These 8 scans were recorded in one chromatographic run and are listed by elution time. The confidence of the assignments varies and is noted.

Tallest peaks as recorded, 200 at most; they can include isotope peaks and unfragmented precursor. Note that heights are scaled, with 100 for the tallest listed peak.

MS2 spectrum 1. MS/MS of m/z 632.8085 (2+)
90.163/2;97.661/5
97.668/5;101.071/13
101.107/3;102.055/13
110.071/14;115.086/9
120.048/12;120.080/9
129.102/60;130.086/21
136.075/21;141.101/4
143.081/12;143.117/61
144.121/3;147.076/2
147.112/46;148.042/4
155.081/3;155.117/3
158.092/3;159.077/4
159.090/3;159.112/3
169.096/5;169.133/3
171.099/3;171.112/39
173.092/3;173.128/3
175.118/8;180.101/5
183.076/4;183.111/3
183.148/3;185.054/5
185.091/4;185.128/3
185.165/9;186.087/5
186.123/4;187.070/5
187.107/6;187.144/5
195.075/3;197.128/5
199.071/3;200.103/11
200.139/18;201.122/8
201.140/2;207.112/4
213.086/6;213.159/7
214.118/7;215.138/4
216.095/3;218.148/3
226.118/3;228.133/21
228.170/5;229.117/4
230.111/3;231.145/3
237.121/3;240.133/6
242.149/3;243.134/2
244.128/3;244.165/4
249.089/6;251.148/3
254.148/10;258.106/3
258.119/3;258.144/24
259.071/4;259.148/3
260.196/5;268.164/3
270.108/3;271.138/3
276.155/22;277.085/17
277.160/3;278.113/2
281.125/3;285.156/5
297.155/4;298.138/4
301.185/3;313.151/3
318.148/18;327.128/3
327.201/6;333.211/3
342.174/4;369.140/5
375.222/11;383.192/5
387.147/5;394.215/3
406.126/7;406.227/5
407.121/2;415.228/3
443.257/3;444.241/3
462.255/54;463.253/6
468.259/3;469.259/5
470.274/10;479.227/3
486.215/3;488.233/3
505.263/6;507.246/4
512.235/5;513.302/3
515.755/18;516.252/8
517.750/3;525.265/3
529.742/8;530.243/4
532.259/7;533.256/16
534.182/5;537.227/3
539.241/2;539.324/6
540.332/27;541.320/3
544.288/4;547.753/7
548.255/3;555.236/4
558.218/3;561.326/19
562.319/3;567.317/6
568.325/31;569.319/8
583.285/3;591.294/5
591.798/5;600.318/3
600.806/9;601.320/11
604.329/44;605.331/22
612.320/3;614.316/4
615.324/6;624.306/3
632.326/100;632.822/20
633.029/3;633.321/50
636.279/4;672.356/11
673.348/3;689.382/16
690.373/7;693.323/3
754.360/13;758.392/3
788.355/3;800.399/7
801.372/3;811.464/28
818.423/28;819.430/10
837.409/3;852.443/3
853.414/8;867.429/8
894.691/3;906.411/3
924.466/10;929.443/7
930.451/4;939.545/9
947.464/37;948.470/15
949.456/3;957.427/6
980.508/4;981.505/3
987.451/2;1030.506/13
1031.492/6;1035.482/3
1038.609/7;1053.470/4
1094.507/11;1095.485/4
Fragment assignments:
147.112 → y1
276.155 → y2
375.222 → y3
462.255 → y4
561.326 → y5
689.382 → y6
818.423 → y7
947.464 → y8
1094.507 → y9
547.753 → y9^2
171.112 → b2
318.148 → b3
129.102 → y1-18
130.086 → y1-17
258.144 → y2-18
444.241 → y4-18
672.356 → y6-17
1030.506 → y9-64
515.755 → y9-64^2
539.241 → y9-17^2
254.148 → b3-64
383.192 → b4-64
512.235 → b5-64
558.218 → b5-18
143.117 → a2
600.806 → parent-64^2
369.140 → EQ[Deamidated]Q-18 internal
387.147 → EQ[Deamidated]Q internal
406.126 → M[Oxidation]EQ[Deamidated] internal
486.215 → EQ[Deamidated]QV internal
534.182 → M[Oxidation]EQ[Deamidated]Q internal
101.071 → imm. Q
101.107 → imm. K
102.055 → imm. E
144.121 → a2 13C
259.148 → y2-18 13C
277.160 → y2 13C
463.253 → y4 13C
516.252 → y9-64^2 13C
548.255 → y9^2 13C
819.430 → y7 13C
948.470 → y8 13C
Best hit: GLM[Oxidation]EQ[Deamidated]QVSVEK
Estimated probability: 0.90
Close rivals: GLM[Oxidation]EQQ[Deamidated]VSVEK, 0.05
The fragments leave the site open.
Elemental formula: C52H89N13O21S
Backbone bonds with an ion: 9 of 10
Measured neutral mass: 1263.602 Da

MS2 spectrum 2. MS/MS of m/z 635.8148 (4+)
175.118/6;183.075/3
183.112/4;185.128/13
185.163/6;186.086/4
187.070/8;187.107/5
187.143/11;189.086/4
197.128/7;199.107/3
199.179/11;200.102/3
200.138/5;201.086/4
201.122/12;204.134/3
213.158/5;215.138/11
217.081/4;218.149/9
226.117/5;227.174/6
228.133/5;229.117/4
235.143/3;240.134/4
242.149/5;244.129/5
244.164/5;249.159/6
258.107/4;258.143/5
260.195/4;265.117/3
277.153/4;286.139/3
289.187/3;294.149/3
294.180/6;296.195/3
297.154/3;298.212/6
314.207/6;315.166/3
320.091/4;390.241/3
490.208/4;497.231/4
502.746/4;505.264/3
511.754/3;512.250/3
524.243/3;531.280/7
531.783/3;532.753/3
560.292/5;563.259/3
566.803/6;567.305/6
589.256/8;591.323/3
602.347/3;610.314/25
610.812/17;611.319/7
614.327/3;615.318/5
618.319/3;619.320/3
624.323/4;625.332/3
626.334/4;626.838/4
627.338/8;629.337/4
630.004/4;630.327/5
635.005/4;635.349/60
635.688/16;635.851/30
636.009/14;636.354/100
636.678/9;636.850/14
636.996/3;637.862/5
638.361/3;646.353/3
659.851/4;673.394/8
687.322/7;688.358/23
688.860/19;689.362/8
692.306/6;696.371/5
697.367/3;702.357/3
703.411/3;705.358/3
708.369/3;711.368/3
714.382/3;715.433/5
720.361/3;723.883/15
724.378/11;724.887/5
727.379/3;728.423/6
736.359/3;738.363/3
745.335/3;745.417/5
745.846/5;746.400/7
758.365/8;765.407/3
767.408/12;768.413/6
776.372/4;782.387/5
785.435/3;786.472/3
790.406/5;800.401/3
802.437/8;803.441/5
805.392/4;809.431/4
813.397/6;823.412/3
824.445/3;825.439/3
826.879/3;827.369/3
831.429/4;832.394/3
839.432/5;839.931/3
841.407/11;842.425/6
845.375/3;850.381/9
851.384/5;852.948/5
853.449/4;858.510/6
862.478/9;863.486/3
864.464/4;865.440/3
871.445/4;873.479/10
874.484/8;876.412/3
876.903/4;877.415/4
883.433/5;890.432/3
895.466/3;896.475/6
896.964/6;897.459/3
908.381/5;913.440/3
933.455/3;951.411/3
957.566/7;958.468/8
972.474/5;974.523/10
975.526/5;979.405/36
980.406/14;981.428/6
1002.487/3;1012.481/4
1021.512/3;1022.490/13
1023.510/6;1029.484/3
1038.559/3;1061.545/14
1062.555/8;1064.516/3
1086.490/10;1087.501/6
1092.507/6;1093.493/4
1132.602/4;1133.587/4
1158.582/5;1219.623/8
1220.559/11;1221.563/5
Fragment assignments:
218.149 → y2
289.187 → y3
673.394 → y6
802.437 → y7
873.479 → y8
974.523 → y9
1061.545 → y10
531.280 → y10^2
1132.602 → y11
566.803 → y11^2
1219.623 → y12
610.314 → y12^2
659.851 → y13^2
688.358 → y14^2
723.883 → y15^2
850.381 → b8
979.405 → b9
490.208 → b9^2
1092.507 → b10
1220.559 → b12
200.138 → y2-18
201.122 → y2-17
951.411 → a9
226.117 → GVS-18 internal
228.133 → AGV internal
240.134 → VSA-18 internal
242.149 → LAG internal
244.129 → GVS internal
258.143 → VSA internal
315.166 → AGVS internal
531.783 → y10^2 13C
567.305 → y11^2 13C
610.812 → y12^2 13C
611.319 → y12^2 13C2
688.860 → y14^2 13C
689.362 → y14^2 13C2
724.378 → y15^2 13C
803.441 → y7 13C
851.384 → b8 13C
874.484 → y8 13C
975.526 → y9 13C
980.406 → b9 13C
1062.555 → y10 13C
1221.563 → b12 13C
Best hit: ASEFRSGDELAGVSASTAEERVAAK as its M+2 isotope
Estimated probability: 0.99
Elemental formula: C105H172N32O41
Backbone bonds with an ion: 14 of 24
Measured neutral mass: 2539.230 Da (M+2 peak)

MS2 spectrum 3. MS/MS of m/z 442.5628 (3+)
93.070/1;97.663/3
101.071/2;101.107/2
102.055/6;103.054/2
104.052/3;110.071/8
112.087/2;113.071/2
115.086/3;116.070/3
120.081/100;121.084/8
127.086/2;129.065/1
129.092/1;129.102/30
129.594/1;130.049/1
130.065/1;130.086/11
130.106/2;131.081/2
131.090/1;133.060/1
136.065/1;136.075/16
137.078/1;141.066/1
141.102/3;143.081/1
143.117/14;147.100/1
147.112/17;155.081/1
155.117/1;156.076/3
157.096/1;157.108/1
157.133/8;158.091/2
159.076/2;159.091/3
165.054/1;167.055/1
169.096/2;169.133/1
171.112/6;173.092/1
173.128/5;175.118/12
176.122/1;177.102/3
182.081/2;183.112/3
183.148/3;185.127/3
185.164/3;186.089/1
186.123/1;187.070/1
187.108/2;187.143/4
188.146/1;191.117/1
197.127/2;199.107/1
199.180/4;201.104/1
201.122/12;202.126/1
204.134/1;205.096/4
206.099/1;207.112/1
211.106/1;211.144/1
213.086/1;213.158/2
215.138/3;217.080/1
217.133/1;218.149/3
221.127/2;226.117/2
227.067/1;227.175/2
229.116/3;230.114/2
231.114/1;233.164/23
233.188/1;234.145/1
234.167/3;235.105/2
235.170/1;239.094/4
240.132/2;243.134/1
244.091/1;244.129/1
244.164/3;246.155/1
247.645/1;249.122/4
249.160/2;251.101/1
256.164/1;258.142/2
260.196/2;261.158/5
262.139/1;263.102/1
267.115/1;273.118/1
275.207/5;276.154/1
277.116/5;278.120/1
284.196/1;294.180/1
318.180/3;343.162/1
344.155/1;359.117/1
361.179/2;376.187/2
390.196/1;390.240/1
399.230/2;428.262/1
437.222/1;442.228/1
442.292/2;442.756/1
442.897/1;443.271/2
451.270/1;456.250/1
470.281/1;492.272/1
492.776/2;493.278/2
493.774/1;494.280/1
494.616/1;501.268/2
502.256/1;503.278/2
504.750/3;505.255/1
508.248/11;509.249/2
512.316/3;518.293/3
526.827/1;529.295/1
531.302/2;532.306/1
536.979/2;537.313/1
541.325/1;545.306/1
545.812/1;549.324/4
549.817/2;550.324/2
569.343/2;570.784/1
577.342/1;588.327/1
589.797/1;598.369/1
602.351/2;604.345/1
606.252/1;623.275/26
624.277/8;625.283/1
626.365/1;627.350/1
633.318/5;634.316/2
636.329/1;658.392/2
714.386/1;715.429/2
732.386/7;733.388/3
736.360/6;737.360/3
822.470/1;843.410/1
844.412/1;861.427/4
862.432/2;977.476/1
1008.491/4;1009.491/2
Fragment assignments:
147.112 → y1
275.207 → y2
518.293 → y4
633.318 → y5
732.386 → y6
861.427 → y7
1008.491 → y8
504.750 → y8^2
205.096 → b2
318.180 → b3
129.102 → y1-18
130.086 → y1-17
129.594 → y2-17^2
187.108 → y3-17^2
501.268 → y4-17
843.410 → y7-18
177.102 → a2
343.162 → VDQ internal
359.117 → DQN[Deamidated] internal
376.187 → FEV internal
101.071 → imm. Q
101.107 → imm. K
102.055 → imm. E
120.081 → imm. F
121.084 → imm. F 13C
131.090 → y1-17 13C
206.099 → b2 13C
505.255 → y8^2 13C
634.316 → y5 13C
733.388 → y6 13C
862.432 → y7 13C
1009.491 → y8 13C
Best hit: FGIFEVDQN[Deamidated]KK
Estimated probability: 0.75
Close rivals: FGIFEVDQ[Deamidated]NKK, 0.25
The fragments leave the site open.
Measured neutral mass: 1324.667 Da

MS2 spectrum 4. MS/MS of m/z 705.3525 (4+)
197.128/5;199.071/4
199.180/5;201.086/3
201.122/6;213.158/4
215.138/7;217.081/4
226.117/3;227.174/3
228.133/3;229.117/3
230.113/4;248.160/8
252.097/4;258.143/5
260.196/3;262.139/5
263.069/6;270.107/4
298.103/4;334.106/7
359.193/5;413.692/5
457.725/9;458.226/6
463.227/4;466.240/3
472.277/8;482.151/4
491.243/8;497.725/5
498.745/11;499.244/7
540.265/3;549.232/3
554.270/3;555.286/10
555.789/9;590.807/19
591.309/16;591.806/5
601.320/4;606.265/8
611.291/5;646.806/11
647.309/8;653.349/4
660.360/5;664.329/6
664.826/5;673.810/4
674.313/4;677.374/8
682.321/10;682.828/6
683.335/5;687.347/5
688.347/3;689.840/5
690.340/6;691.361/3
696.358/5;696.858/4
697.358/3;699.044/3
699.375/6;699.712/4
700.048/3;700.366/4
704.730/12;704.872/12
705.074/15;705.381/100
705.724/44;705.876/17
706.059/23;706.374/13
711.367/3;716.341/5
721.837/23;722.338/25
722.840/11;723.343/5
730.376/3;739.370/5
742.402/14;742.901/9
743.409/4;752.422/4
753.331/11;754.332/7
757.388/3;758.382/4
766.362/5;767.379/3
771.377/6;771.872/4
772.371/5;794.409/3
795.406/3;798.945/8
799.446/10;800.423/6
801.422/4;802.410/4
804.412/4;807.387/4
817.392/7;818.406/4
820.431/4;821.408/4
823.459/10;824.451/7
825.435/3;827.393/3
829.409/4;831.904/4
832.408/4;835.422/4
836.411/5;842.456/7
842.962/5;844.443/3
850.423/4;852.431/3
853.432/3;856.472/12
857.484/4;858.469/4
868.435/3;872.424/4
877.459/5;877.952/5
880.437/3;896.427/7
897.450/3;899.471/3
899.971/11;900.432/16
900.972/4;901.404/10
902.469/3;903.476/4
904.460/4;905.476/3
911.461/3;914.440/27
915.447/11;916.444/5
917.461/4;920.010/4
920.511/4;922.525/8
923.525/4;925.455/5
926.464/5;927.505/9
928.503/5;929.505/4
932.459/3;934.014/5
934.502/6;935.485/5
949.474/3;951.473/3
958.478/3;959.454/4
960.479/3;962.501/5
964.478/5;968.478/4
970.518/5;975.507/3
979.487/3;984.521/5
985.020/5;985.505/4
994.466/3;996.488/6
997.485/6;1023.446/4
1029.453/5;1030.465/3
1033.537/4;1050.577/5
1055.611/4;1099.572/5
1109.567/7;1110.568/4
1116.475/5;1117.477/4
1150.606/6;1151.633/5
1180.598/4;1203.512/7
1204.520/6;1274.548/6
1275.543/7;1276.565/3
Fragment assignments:
472.277 → y4
601.320 → y5
716.341 → y6
817.392 → y7
914.440 → y8
457.725 → y8^2
766.362 → b6
497.725 → b8^2
554.270 → b9^2
611.291 → b10^2
646.806 → b11^2
682.321 → b12^2
831.904 → b15^2
258.143 → y2-18
896.427 → y8-18
903.476 → y18-18^2
960.479 → y19-18^2
673.810 → b12-17^2
458.226 → y8^2 13C
647.309 → b11^2 13C
674.313 → b12-17^2 13C
682.828 → b12^2 13C
683.335 → b12^2 13C2
832.408 → b15^2 13C
915.447 → y8 13C
916.444 → y8 13C2
Best hit: HHQTYVNNLNAALEGAGLPTDEPVEK as its M+1 isotope
Estimated probability: 0.90
Elemental formula: C122H189N35O42
Backbone bonds with an ion: 12 of 25
Measured neutral mass: 2817.381 Da (M+1 peak)

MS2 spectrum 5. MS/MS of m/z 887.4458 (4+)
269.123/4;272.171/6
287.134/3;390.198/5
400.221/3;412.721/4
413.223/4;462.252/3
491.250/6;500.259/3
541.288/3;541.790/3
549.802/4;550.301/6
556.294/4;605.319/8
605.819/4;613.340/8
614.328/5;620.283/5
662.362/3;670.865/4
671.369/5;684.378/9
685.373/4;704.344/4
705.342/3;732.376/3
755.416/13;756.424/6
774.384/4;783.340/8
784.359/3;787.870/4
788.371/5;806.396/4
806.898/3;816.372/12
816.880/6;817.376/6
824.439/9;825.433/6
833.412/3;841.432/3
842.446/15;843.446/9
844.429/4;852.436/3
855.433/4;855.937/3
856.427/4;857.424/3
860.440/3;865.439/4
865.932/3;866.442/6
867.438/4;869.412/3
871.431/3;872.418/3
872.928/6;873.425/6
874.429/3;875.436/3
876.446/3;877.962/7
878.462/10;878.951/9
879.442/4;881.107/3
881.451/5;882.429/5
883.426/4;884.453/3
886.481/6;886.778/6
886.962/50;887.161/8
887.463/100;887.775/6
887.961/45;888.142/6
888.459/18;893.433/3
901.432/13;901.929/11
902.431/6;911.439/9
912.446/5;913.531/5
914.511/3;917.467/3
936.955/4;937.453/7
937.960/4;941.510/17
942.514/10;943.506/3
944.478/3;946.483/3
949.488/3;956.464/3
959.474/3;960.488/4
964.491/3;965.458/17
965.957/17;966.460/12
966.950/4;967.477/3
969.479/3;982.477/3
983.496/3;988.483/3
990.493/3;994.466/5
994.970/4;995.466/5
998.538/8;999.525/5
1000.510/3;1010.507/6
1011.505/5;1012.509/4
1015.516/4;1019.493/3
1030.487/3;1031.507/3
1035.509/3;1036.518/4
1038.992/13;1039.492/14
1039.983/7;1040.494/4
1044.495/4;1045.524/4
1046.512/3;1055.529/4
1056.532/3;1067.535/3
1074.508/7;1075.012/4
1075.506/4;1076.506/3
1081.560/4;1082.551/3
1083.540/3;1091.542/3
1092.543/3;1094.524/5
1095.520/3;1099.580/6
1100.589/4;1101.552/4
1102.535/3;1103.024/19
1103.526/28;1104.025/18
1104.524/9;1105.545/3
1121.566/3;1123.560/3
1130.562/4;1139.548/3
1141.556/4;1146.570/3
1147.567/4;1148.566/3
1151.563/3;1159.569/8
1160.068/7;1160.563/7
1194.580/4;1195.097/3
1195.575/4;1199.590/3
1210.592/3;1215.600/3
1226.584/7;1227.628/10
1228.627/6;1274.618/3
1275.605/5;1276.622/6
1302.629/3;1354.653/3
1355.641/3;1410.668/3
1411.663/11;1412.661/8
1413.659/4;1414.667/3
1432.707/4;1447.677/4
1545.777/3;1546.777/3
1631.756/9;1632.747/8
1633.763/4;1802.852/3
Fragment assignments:
390.198 → y4
491.250 → y5
620.283 → y6
783.340 → y7
911.439 → y8
1010.507 → y9
1139.548 → y10
1226.584 → y11
1354.653 → y12
1411.663 → y13
787.870 → y14^2
1631.756 → y15
816.372 → y15^2
872.928 → y16^2
901.432 → y17^2
936.955 → y18^2
965.458 → y19^2
1038.992 → y20^2
1074.508 → y21^2
1103.024 → y22^2
1159.569 → y23^2
1302.629 → y26^2
500.259 → b4
613.340 → b5
684.378 → b6
755.416 → b7
842.446 → b8
941.510 → b9
998.538 → b10
1099.580 → b11
550.301 → b11^2
1227.628 → b12
614.328 → b12^2
670.865 → b13^2
1067.535 → b22^2
893.433 → y8-18
1121.566 → y10-18
956.464 → y19-18^2
1030.487 → y20-17^2
1094.524 → y22-17^2
824.439 → b8-18
412.721 → b8-18^2
462.252 → b9-18^2
1081.560 → b11-18
541.288 → b11-18^2
541.790 → b11-17^2
1210.592 → b12-17
605.319 → b12-18^2
662.362 → b13-17^2
1151.563 → b24-17^2
1194.580 → b25-18^2
1195.097 → b25-17^2
882.429 → parent-18^4
269.123 → GTQ-18 internal
287.134 → GTQ internal
400.221 → GTQL internal
413.223 → b8-18^2 13C
605.819 → b12-18^2 13C
671.369 → b13^2 13C
756.424 → b7 13C
788.371 → y14^2 13C
816.880 → y15^2 13C
817.376 → y15^2 13C2
843.446 → b8 13C
873.425 → y16^2 13C
901.929 → y17^2 13C
902.431 → y17^2 13C2
912.446 → y8 13C
937.453 → y18^2 13C
937.960 → y18^2 13C2
942.514 → b9 13C
965.957 → y19^2 13C
966.460 → y19^2 13C2
1011.505 → y9 13C
1012.509 → y9 13C2
1039.492 → y20^2 13C
1075.012 → y21^2 13C
1075.506 → y21^2 13C2
1100.589 → b11 13C
1103.526 → y22^2 13C
1104.025 → y22^2 13C2
1104.524 → y22^2 13C3
1160.068 → y23^2 13C
1160.563 → y23^2 13C2
1228.627 → b12 13C
1412.661 → y13 13C
1413.659 → y13 13C2
1414.667 → y13 13C3
1632.747 → y15 13C
1633.763 → y15 13C2
Best hit: NTRQIAASVGTQLGAFGAGLGYGQSEVKYETGN[Deamidated]AK as its M+2 isotope
Estimated probability: 0.90
Elemental formula: C153H242N44O53
Backbone bonds with an ion: 28 of 34
Measured neutral mass: 3545.754 Da (M+2 peak)

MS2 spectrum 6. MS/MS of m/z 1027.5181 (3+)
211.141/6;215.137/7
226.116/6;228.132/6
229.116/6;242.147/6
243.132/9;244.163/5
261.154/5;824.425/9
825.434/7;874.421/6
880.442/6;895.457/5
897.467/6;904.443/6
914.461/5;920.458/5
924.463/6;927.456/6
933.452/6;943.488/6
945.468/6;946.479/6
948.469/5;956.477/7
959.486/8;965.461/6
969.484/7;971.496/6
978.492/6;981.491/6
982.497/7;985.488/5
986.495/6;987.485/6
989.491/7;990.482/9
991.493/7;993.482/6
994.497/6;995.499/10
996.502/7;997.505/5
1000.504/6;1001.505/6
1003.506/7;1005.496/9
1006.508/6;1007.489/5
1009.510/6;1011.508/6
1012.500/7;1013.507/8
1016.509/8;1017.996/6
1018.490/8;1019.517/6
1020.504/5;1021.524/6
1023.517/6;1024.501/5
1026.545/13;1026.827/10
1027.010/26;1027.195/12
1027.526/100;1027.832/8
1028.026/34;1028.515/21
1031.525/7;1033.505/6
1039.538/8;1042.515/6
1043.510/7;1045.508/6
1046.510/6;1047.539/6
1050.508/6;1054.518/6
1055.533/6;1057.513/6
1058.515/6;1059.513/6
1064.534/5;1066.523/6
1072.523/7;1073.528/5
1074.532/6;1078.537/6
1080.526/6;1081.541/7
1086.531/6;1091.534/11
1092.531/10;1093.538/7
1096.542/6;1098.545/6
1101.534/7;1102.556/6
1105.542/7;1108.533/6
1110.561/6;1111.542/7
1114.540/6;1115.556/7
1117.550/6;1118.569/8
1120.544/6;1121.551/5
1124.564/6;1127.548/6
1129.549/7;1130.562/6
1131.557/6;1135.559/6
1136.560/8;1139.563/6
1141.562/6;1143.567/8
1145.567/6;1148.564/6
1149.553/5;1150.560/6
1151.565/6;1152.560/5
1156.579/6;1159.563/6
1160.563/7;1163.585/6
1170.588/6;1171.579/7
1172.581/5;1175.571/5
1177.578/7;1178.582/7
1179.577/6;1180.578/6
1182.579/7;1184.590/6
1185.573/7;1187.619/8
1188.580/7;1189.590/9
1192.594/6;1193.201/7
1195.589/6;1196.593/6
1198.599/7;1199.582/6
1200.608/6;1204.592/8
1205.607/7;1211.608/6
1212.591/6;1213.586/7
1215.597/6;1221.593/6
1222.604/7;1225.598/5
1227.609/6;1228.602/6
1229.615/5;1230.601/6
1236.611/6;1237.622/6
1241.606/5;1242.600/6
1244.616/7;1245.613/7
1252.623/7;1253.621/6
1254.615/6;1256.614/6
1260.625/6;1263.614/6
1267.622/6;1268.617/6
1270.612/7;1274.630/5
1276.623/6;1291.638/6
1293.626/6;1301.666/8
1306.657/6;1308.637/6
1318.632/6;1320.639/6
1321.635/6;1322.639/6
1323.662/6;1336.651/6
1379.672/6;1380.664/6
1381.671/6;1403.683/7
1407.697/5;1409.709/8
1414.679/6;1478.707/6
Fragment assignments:
1074.532 → y9
982.497 → y16^2
1046.510 → y17^2
1110.561 → y18^2
1225.598 → y20^2
1318.632 → y21^2
228.132 → b3
986.495 → b9
1114.540 → b10
1215.597 → b11
924.463 → b16^2
1108.533 → b19^2
1213.586 → b21^2
1270.612 → b22^2
1403.683 → b24^2
959.486 → y8-18
1057.513 → y9-17
1101.534 → y18-18^2
969.484 → b9-17
1096.542 → b10-18
993.482 → b17-18^2
1042.515 → b18-17^2
1156.579 → b20-17^2
1204.592 → b21-18^2
1020.504 → parent-18^3
1058.515 → y9-17 13C
1059.513 → y9-17 13C2
Best hit: GGLITWETQQTDYPRTRPDLPNHEPR as its M+3 isotope
Estimated probability: 0.55
Close rivals: something else, 0.45
Measured neutral mass: 3079.532 Da (M+3 peak)

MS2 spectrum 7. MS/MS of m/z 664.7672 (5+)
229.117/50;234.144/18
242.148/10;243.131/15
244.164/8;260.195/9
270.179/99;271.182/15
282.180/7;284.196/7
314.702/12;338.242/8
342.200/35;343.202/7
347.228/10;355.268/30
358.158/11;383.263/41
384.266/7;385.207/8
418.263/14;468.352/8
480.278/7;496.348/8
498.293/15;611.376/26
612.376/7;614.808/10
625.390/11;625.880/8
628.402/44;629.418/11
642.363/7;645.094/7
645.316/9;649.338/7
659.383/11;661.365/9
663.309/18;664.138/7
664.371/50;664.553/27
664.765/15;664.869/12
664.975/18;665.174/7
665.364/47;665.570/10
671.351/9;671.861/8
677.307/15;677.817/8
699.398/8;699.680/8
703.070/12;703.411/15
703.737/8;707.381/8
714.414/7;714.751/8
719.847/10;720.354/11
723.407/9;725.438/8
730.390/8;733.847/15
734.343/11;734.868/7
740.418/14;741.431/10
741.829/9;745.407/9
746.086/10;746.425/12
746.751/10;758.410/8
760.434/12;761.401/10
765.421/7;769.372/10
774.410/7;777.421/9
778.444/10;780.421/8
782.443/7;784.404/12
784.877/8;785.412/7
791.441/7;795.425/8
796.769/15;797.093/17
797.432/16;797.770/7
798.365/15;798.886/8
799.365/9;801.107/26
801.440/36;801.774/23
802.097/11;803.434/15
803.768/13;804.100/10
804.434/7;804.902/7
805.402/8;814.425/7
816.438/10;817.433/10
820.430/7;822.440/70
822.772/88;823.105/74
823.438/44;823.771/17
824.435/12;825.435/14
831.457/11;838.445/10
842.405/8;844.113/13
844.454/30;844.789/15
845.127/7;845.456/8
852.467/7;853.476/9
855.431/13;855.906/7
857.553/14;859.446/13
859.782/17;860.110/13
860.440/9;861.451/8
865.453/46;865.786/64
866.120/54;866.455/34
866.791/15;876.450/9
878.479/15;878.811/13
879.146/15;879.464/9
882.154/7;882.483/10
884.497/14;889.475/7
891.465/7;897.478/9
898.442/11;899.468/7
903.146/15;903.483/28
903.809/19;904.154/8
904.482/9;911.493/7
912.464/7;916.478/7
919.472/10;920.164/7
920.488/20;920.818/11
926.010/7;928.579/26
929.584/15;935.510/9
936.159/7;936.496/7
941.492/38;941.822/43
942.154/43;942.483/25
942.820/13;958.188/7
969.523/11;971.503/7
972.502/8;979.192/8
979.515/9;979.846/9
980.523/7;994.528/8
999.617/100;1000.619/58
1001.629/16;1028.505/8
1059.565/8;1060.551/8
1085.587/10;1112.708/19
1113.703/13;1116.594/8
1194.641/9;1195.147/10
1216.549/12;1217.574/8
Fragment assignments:
234.144 → y2
347.228 → y3
418.263 → y4
628.402 → y6
314.702 → y6^2
857.553 → y8
928.579 → y9
999.617 → y10
1112.708 → y11
625.390 → y12^2
703.070 → y20^3
746.086 → y21^3
803.434 → y23^3
822.440 → y24^3
865.453 → y25^3
903.146 → y26^3
941.492 → y27^3
979.192 → y28^3
270.179 → b3
383.263 → b4
496.348 → b5
611.376 → b6
897.478 → b26^3
782.443 → y15-17^2
355.268 → a4
468.352 → a5
229.117 → ID internal
243.131 → LE internal
282.180 → PIA internal
342.200 → LID internal
358.158 → DLE internal
385.207 → EALA internal
271.182 → b3 13C
343.202 → LID internal 13C
384.266 → b4 13C
612.376 → b6 13C
703.411 → y20^3 13C
746.425 → y21^3 13C
803.768 → y23^3 13C
804.100 → y23^3 13C2
804.434 → y23^3 13C3
822.772 → y24^3 13C
823.105 → y24^3 13C2
823.438 → y24^3 13C3
865.786 → y25^3 13C
866.120 → y25^3 13C2
866.455 → y25^3 13C3
903.483 → y26^3 13C
929.584 → y9 13C
941.822 → y27^3 13C
942.154 → y27^3 13C2
942.483 → y27^3 13C3
1000.619 → y10 13C
1001.629 → y10 13C2
1113.703 → y11 13C
Best hit: IGVLIDLEGGDEALARDLAM[Oxidation]HIAATKPIALSK as its M+2 isotope
Estimated probability: 0.99
Elemental formula: C146H249N39O46S
Backbone bonds with an ion: 18 of 31
Measured neutral mass: 3318.800 Da (M+2 peak)

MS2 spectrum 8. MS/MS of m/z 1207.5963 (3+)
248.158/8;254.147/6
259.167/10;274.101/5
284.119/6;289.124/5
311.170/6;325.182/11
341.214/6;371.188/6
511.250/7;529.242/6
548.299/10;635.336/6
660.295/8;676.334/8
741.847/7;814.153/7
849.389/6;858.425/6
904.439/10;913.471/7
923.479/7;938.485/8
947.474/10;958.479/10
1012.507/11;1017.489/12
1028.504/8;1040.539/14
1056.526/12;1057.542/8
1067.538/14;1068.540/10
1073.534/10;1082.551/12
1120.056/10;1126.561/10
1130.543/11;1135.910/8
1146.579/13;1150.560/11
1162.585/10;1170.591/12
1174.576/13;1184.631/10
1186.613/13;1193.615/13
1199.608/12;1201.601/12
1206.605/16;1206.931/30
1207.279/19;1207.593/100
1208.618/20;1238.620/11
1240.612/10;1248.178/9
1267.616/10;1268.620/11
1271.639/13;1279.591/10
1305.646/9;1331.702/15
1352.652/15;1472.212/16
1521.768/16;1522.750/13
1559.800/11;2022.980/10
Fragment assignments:
248.158 → y2
548.299 → y5
923.479 → y8
1067.538 → y10
676.334 → y12^2
1521.768 → y14
2022.980 → y19
1305.646 → b25^2
1352.652 → y25-18^2
660.295 → b7-18
1268.620 → b24-17^2
1201.601 → parent-17^3
341.214 → QLV internal
371.188 → EQL internal
1068.540 → y10 13C
Best hit: AAATESFGYTEEQLVSSDIVGIHFGSLFDATQTK as its M+1 isotope
Estimated probability: 0.50
Close rivals: AAATESFGYTEEQ[Deamidated]LVSSDIVGIHFGSLFDATQTK, 0.10; something else, 0.40
Deamidation and a 13C precursor both add about 1 Da.
Measured neutral mass: 3619.767 Da (M+1 peak)

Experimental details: The enzyme used for digestion was trypsin. Precursors were fragmented using HCD; instrument: Q Exactive Plus.